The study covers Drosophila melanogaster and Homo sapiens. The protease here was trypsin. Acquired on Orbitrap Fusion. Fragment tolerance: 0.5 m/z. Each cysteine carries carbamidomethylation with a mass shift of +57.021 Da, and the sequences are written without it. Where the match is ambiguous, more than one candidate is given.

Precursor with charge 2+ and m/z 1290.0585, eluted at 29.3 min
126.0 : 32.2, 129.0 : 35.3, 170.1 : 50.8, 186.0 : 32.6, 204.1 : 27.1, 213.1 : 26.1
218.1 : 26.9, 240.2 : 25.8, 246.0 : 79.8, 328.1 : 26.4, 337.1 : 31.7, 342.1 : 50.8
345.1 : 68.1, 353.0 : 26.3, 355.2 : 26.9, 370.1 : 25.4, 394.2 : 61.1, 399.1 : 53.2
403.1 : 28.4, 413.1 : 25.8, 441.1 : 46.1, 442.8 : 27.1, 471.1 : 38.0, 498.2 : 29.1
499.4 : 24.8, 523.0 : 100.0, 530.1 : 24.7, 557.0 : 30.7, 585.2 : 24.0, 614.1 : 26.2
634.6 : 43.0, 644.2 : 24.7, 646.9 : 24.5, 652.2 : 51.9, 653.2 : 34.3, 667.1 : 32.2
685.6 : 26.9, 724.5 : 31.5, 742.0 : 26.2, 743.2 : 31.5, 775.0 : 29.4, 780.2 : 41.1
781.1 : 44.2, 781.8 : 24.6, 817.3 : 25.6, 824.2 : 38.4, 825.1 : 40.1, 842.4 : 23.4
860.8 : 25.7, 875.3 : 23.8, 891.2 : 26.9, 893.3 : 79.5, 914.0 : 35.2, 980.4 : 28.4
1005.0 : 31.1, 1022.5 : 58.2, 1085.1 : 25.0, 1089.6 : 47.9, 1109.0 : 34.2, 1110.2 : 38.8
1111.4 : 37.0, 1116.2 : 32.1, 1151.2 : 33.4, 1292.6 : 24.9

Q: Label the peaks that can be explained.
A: 129.0 = y1-H2O, 218.1 = a2, 246.0 = b2, 328.1 = b3-NH3, 345.1 = b3, 394.2 = y3, 471.1 = a5, 523.0 = y4, 652.2 = y5, 743.2 = b7, 780.2 = y6, 824.2 = b8-H2O, 842.4 = b8, 875.3 = y7-H2O, 893.3 = y7, 1022.5 = y8, 1089.6 = y18^2+

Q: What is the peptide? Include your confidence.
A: NMVGPEDVDETLQEEIQEECSK
Confidence: 0.99
Not ruled out: none found

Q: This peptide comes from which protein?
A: Poly(U)-binding-splicing factor hfp (hfp, Q8T6B9, Drosophila melanogaster), residues 543 to 564.

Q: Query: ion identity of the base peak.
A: m/z 523.0 corresponds to y4, i.e. the last 4 residues (ECSK), charge 1+.

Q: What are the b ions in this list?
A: b2, b3, b7 and b8.

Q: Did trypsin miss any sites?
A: None were missed.